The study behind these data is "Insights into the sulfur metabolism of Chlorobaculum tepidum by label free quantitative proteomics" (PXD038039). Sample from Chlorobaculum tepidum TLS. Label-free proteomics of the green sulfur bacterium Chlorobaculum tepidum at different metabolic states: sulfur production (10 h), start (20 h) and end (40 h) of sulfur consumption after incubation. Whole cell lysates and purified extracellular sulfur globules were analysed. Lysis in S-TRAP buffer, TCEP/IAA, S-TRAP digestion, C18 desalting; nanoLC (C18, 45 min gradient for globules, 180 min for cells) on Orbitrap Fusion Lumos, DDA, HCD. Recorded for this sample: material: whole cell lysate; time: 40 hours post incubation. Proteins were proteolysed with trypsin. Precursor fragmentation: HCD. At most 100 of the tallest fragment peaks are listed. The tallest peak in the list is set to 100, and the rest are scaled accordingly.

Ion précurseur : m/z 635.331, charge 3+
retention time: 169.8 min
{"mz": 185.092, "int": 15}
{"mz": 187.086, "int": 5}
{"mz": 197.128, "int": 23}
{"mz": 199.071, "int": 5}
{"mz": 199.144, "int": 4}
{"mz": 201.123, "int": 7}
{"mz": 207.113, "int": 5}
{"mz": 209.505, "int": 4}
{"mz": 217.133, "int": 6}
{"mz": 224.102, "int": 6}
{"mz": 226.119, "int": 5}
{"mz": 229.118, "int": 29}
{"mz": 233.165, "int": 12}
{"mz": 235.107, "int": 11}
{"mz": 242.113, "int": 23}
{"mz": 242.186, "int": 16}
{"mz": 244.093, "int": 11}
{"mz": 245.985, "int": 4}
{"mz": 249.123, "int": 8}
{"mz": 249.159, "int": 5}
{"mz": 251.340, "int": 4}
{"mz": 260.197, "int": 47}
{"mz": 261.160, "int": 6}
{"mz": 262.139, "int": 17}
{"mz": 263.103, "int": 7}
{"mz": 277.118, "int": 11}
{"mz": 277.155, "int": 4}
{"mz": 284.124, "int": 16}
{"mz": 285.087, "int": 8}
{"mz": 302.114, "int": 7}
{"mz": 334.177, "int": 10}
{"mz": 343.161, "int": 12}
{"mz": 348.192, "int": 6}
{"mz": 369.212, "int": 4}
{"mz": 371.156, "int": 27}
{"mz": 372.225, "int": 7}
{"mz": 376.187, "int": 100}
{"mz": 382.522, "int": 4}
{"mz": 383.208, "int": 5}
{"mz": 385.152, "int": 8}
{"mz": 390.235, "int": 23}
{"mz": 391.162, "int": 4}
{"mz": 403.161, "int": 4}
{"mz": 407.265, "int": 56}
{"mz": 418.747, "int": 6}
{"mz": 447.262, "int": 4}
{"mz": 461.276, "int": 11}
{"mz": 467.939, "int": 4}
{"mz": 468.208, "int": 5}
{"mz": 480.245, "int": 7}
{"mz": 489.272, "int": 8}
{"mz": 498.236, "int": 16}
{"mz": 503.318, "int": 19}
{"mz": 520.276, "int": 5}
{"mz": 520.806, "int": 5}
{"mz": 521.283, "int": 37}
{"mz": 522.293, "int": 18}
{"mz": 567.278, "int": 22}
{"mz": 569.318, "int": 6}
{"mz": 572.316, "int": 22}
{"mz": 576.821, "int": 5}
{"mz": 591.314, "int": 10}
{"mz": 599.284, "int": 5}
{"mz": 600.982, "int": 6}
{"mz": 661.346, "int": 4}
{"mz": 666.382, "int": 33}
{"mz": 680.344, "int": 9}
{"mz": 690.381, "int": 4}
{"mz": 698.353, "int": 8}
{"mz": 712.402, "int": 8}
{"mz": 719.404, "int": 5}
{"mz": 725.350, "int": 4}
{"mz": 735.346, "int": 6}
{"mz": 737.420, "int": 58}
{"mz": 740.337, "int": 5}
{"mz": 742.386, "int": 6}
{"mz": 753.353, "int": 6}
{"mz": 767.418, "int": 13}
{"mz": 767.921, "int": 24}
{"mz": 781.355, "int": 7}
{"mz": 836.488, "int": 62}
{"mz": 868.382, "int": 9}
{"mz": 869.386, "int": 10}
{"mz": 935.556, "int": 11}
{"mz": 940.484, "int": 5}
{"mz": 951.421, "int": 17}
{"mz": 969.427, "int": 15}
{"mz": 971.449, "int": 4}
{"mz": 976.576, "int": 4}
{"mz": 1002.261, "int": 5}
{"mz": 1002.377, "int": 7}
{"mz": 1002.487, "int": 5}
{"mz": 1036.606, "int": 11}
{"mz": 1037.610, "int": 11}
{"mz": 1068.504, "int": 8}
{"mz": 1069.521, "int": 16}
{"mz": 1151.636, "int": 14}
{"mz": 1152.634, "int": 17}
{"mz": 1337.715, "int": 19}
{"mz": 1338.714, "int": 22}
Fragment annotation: 262.14: y(2) | 390.24: y(3) | 503.32: y(4) | 666.38: y(5) | 737.42: y(6) | 369.21: y(6)^2 | 836.49: y(7) | 418.75: y(7)^2 | 935.56: y(8) | 1036.61: y(9) | 1151.64: y(10) | 1337.72: y(11) | 767.42: y(13)^2 | 185.09: b(2) | 242.11: b(3) | 371.16: b(4) | 468.21: b(5) | 567.28: b(6) | 753.35: b(7) | 868.38: b(8) | 969.43: b(9) | 1068.50: b(10) | 372.23: y(3)-18 | 719.40: y(6)-18 | 224.10: b(3)-18 | 735.35: b(7)-18 | 951.42: b(9)-18 | 343.16: a(4) | 284.12: internal-PGE | 334.18: internal-VAY | 348.19: internal-AYL | 383.21: internal-PVW | 385.15: internal-WDT-18 | 403.16: internal-WDT | 447.26: internal-VAYL | 480.25: internal-PGEPV | 498.24: internal-PVWD | 520.28: internal-YLKD | 599.28: internal-PVWDT | 767.92: y(13)^2+i | 869.39: b(8)+i | 1037.61: y(9)+i | 1152.63: y(10)+i | 1338.71: y(11)+i
Best candidate: SPGEPVWDTVVAYLKDK
Reliability: 0.98
Theoretical neutral mass: 1902.9727 Da
Matched intensity: 50%
Backbone bonds with an ion: 14 of 16
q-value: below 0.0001
Observed mass: 1902.971 Da
Looks chimeric with: FEFPFGIEEIEGIHSR, 3+, precursor 636.32. Ions: 277.12: b(2) | 569.32: y(5) | 698.35: y(6) | 940.48: y(8) | 1069.52: y(9)